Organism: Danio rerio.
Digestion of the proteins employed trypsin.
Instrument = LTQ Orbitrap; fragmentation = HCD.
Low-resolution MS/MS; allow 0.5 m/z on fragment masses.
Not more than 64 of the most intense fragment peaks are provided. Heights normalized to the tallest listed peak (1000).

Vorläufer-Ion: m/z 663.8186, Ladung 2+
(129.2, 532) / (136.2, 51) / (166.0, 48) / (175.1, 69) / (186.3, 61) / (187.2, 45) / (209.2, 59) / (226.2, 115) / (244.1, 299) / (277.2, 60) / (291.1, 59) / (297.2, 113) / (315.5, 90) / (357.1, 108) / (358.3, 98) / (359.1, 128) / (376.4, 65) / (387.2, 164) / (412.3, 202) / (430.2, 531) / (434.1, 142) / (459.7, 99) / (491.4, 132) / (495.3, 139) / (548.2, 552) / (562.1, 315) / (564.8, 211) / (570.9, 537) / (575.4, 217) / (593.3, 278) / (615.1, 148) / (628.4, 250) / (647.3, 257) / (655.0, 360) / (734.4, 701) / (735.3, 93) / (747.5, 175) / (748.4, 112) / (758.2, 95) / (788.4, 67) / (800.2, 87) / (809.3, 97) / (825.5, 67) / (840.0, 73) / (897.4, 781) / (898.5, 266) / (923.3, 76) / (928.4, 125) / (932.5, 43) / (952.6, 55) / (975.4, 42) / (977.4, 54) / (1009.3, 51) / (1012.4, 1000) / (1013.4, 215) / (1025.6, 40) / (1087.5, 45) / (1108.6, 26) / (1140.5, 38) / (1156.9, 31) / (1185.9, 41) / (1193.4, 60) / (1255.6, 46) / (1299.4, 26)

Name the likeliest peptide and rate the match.
ADKDYSVTANSR - high, 99%

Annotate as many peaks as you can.
y1	175.1
y5	548.2
y6	647.3
y7	734.4
y8	897.4
y9	1012.4
y10	1140.5
y10 2+	570.9
y11	1255.6
y11 2+	628.4
b4	430.2
b5	593.3
y2-H2O	244.1
b3-H2O	297.2
b4-H2O	412.3
precursor-H2O 2+	655.0
Imm-Y	136.2
y7 M+1	735.3
y8 M+1	898.5
y9 M+1	1013.4

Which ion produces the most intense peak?
The annotation at m/z 1012.4 is y9, which stands for the last 9 residues (DYSVTANSR), charge 1+.

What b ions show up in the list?
b4 and b5.

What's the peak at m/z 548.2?
m/z 548.2: y5, the last 5 residues (TANSR), charge 1+.

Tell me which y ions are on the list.
y1, y5, y6, y7, y8, y9, y10 and y11.